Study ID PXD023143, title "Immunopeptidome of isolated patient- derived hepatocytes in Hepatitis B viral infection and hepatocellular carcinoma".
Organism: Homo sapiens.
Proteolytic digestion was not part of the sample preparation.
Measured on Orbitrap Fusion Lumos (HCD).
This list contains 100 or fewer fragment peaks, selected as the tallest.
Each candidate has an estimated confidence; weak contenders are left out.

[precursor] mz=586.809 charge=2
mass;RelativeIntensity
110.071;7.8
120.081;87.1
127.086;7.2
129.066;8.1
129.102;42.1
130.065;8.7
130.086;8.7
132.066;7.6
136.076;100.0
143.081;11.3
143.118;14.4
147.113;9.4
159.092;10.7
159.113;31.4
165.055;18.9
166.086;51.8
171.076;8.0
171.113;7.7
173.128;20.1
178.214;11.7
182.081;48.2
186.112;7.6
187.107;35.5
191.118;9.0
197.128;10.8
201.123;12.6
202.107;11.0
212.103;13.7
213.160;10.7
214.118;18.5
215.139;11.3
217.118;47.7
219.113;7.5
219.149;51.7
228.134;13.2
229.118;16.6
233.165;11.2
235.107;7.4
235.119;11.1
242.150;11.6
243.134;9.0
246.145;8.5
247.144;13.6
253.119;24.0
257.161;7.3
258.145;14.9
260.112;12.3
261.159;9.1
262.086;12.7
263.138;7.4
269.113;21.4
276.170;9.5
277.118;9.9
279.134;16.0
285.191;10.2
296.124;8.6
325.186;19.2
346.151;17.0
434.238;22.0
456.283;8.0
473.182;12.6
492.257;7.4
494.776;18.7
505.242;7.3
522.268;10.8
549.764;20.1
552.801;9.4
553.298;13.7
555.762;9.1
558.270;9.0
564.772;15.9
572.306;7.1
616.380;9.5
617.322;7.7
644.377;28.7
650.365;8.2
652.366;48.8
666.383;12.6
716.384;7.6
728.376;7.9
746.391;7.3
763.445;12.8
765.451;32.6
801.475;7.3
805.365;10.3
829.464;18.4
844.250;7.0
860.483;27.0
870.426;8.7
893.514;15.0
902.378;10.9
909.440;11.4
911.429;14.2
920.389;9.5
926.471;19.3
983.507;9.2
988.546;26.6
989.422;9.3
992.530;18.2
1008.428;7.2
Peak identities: [(136.076, "imm Y"), (120.081, "imm F"), (219.149, "a2"), (182.081, "y1"), (926.471, "y7"), (247.144, "b2"), (763.445, "b6"), (909.440, "y7-NH3"), (296.124, "y2"), (650.365, "b5"), (505.242, "y4-H2O")]
Best candidate: FVFKQINNY, 0.98
Modifications: none | Theoretical neutral mass: 1171.6026 Da | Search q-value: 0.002 | Source protein: Dedicator of cytokinesis protein 9 (DOCK9, Q9BZ29) | Position in protein: 1041-1049 | Taxon: Homo sapiens | Order not fixed by the main ion series: F1-V2, F3-Q5